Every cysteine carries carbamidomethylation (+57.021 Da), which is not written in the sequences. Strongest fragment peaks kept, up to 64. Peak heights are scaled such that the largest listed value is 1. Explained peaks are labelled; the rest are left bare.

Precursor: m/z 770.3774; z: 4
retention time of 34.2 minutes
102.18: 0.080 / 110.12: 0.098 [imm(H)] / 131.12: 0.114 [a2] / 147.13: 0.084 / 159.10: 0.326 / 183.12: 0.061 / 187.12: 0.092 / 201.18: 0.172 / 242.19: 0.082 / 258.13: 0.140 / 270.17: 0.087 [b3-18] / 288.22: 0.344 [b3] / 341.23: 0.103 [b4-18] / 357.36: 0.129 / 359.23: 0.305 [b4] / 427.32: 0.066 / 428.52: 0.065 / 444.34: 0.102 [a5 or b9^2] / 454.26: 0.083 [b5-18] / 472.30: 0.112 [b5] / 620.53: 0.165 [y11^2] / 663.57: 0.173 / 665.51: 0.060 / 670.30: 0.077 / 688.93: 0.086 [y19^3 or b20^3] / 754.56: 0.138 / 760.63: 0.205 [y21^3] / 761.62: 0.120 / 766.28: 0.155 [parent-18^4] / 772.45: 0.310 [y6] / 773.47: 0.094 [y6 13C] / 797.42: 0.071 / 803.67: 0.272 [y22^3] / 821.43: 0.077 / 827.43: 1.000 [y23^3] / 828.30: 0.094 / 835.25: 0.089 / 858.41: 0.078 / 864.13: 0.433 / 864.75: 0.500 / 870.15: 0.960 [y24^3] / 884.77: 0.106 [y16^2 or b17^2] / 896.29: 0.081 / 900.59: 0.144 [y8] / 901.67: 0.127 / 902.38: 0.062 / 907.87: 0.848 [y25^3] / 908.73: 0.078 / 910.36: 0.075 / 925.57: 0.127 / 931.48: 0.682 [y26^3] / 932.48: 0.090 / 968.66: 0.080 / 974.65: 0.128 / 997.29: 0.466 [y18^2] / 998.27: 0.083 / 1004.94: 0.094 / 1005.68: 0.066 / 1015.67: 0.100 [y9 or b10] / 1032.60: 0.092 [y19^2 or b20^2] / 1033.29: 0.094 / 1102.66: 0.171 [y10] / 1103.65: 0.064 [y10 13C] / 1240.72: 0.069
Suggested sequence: TGEALQAESQAPKELSQAHSDGAPLWNSR
Est. probability: 99%
Theoretical neutral mass: 3077.4803 Da
Share of listed intensity explained: 62%
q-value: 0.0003
Observed mass: 3077.480 Da

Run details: Recorded for this sample: run type: standard; material: synthetic tryptic peptide pool. Mass spectrometer: Orbitrap Fusion ETD. Fragmentation method: HCD. Fragments were measured at unit resolution, so match them within 0.5 m/z. Origin: chemical peptide synthesis.